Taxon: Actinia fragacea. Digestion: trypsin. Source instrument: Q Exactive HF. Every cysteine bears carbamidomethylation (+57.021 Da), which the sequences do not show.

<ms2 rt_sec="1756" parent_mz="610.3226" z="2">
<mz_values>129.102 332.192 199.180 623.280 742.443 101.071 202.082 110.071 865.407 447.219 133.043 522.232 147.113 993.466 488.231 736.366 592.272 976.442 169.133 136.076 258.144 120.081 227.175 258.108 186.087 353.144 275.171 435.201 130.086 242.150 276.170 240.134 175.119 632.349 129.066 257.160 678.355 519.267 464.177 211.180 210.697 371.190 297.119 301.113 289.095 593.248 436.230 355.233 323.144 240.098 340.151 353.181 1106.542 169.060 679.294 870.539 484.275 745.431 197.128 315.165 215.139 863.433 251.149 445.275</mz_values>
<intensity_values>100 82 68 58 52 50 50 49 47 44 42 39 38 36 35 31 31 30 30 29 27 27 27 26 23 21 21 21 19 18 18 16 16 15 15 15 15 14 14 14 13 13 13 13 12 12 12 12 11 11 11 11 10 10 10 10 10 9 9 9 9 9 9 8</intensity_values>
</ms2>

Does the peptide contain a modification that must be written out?
No, none.

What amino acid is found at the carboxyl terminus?
K (lysine).

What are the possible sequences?
ILQEITSCQK [very strong, 99%]

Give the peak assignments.
ion	m/z
y1	147.113
y2	275.171
y3	435.201
y4	522.232
y5	623.280
y6	736.366
y7	865.407
y8	993.466
y9	1106.542
b2	227.175
b3	355.233
b4	484.275
y1-H2O	129.102
y1-NH3	130.086
y2-H2O	257.160
y2-NH3	258.144
y8-NH3	976.442
y8-H2O++	488.231
a2	199.180
LQE-H2O internal	353.181
LQE internal	371.190
imm. Q	101.071
imm. C(cam)	133.043

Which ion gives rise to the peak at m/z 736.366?
The identity of the m/z 736.366 peak is y6: the last 6 residues (ITSCQK), charge 1+.

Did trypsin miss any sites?
No site was missed.

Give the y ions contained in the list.
y1, y2, y3, y4, y5, y6, y7, y8 and y9.

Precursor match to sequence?
m/z (calc) = 610.3212; error = +2.3 ppm.